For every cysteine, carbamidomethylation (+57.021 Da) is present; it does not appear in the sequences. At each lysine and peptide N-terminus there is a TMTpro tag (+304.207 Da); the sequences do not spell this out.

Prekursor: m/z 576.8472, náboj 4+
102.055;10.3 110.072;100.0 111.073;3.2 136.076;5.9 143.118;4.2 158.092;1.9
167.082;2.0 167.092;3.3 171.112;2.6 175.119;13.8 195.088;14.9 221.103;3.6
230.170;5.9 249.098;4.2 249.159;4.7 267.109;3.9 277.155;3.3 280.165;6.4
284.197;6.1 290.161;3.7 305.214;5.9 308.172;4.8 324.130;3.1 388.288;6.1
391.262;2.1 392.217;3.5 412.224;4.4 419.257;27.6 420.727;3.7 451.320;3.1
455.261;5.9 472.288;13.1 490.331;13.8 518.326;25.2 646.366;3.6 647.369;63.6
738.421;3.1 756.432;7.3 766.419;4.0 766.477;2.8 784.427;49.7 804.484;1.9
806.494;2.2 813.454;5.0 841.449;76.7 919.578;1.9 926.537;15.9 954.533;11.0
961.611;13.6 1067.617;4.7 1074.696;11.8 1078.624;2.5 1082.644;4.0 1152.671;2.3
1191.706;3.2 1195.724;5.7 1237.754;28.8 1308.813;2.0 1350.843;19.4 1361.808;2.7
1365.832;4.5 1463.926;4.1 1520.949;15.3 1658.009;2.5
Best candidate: NVEHGIIYIGKPSLR [99%]
Precursor mass error: -0.6 ppm; Cleavages seen: 11 of 14; Protein's organism: Homo sapiens; Residues the ladder does not order: G10-K11, P12-L14
Peaks accounted for: y1 175.119, y4 472.288, y6 961.611, y7 1074.696, y8 1237.754, y9 1350.843, y10 1463.926, y11 1520.949, y12 1658.009, b1 419.257, b2 518.326, b3 647.369, b4 784.427, b5 841.449, b6 954.533, b7 1067.617, y1-NH3 158.092, y4-NH3 455.261, b4-H2O 766.419, b5-H2O 2+ 412.224, a1 391.262, a2 490.331, a4 756.432, a5 813.454, a6 926.537, int GI-CO 143.118, int HG-CO 167.092, int GI 171.112, int HG 195.088, int EH-H2O 249.098, int IY-CO 249.159, int EH 267.109, int IY 277.155, int GII 284.197, int HGI 308.172, int EHG 324.130, int YIGK 766.477, imm E 102.055, imm H 110.072, imm Y 136.076, tag ion 305.214, imm H iso1 111.073

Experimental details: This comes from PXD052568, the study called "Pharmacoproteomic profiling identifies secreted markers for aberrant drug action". Species: Homo sapiens. The sample: strain: HepaRG. Peptides were produced with trypsin as the protease.